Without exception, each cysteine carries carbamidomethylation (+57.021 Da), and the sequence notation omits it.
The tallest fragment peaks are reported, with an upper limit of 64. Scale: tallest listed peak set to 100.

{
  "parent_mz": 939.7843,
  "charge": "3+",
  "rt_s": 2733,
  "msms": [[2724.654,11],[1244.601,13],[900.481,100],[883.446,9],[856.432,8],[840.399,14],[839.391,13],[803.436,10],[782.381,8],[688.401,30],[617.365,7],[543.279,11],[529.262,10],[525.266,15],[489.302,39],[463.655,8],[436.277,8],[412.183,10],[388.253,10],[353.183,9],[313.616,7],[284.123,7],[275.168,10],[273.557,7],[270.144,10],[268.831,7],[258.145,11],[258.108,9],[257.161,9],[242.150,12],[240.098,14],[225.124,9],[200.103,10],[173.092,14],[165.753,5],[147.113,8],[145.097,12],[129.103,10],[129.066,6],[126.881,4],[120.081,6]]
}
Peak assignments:
147.11,y1 +K
275.17,y2 +Q
388.25,y3 +L
489.30,y4 +T
617.37,y5 +Q
688.40,y6 +A
803.44,y7 +D
900.48,y8 +P
173.09,b2 +TA
543.28,b5 +EQL
129.10,y1-H2O
257.16,y2-H2O
258.15,y2-NH3
284.12,b3-H2O
412.18,b4-H2O
525.27,b5-H2O
883.45,b8-H2O
145.10,a2
200.10,int. QA
240.10,int. EQ-H2O
242.15,int. QL
258.11,int. EQ
120.08,Imm-F
Potential peptides:
1. TAEQLQVMQAQFAQDNNPDAQTLQK (0.90)
Protein match: LIM/homeobox protein Lhx6 (LHX6, Q9UPM6); Residues: 227-251; Species: Homo sapiens; Observed mass: 2816.331 Da; Order taken from the database: T1-A2, E3-L5, Q6-N17

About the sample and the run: The sample derives from Homo sapiens. Fragmentation type: HCD.